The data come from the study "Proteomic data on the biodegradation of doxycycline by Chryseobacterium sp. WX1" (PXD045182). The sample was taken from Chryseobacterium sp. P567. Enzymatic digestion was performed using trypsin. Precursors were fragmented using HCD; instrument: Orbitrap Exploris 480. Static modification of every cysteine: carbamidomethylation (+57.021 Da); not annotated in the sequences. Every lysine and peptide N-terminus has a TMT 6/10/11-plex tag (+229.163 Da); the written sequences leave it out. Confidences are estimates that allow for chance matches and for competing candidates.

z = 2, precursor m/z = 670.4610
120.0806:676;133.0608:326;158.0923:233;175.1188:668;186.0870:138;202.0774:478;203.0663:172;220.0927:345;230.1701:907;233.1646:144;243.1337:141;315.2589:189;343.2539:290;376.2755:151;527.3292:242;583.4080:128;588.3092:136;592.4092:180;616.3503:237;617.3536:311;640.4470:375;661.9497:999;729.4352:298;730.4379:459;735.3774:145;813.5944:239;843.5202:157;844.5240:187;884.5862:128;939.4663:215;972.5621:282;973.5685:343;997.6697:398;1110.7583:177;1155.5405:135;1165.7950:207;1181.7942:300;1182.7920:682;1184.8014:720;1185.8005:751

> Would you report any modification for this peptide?
Negative.

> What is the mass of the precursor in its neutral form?
Computed: 1338.907 Da. Method: (m/z − 1.00728) × 2.

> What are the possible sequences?
#1 ILKPALAR (0.95)

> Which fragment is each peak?
661.9497 is parent-17^2+, 230.1701 is tag ion, 175.1188 is y1, 997.6697 is y7, 343.2539 is b1, 527.3292 is y5, 813.5944 is b3, 158.0923 is y1-17, 1165.7950 is b7, 315.2589 is a1, 583.4080 is b7^2+, 884.5862 is y6

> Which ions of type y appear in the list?
y1, y5, y6 and y7.

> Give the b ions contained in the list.
b1, b3 and b7.

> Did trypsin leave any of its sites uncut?
Zero.